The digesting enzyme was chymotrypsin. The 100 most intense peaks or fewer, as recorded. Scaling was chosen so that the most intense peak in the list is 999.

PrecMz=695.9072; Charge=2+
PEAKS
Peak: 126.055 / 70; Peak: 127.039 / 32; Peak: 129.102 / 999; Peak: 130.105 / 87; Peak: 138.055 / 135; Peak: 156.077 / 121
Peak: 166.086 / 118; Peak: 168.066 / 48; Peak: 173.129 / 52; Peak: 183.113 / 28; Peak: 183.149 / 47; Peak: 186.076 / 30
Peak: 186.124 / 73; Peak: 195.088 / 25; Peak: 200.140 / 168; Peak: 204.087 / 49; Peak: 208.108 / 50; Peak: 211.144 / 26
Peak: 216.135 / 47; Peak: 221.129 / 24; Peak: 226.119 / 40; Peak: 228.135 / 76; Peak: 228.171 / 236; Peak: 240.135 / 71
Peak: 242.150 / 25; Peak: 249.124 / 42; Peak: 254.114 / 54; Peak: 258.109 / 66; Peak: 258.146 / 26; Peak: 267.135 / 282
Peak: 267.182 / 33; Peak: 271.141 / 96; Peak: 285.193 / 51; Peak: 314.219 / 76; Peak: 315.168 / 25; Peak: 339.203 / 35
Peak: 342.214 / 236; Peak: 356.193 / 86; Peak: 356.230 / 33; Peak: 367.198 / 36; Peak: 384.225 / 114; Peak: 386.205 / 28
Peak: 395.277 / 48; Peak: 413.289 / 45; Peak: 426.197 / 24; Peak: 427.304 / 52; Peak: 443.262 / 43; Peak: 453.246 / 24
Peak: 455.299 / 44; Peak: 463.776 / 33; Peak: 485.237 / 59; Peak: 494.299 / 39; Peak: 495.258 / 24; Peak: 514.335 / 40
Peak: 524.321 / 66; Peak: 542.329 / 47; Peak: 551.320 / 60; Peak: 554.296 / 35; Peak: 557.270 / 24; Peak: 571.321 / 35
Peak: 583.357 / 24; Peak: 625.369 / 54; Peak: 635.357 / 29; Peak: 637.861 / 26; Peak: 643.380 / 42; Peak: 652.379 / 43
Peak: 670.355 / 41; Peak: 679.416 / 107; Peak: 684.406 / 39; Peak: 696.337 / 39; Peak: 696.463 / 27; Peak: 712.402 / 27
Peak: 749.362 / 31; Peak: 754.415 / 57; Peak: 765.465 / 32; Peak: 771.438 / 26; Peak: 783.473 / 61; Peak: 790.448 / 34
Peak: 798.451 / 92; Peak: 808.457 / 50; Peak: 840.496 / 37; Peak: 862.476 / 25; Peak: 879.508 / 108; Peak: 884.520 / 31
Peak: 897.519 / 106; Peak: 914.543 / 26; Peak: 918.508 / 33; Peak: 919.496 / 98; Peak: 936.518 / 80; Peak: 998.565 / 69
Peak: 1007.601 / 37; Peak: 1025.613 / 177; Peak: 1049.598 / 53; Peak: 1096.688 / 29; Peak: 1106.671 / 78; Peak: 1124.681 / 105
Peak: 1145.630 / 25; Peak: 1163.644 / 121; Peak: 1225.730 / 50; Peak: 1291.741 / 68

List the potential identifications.
VKNIQEKGKVTF
Confidence: 99%
Close rivals: nothing close

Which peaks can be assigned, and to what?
{"166.086": "y1", "211.144": "b2-NH3", "228.171": "b2", "249.124": "y2-H2O", "267.135": "y2", "285.193": "internal GKV", "314.219": "a3", "315.168": "internal EKG", "342.214": "b3", "356.193": "internal NIQ", "356.230": "internal KNI", "386.205": "internal QEK", "413.289": "internal KGKV", "427.304": "a4", "443.262": "internal EKGK", "455.299": "b4", "485.237": "internal NIQE", "494.299": "y4", "551.320": "y5", "583.357": "b5", "637.861": "y11-NH3++", "679.416": "y6", "684.406": "a6", "712.402": "b6", "790.448": "y7-H2O", "808.457": "y7", "840.496": "b7", "879.508": "b8-H2O", "897.519": "b8", "918.508": "y8-H2O", "919.496": "y8-NH3", "936.518": "y8", "1007.601": "b9-H2O", "1025.613": "b9", "1049.598": "y9", "1096.688": "a10", "1106.671": "b10-H2O", "1124.681": "b10", "1145.630": "y10-H2O", "1163.644": "y10", "1225.730": "b11", "1291.741": "y11"}

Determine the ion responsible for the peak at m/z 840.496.
The peak at m/z 840.496 is the ion b7, which here means the first 7 residues (VKNIQEK), charge 1+.

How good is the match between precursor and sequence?
Calculation gives m/z 695.9063, hence an error of +1.3 ppm.

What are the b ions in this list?
b2, b3, b4, b5, b6, b7, b8, b9, b10 and b11.

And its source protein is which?
PDZ domain-containing protein (smz-2, O02063), residues 174 to 185; number of other genes with the same peptide: 1.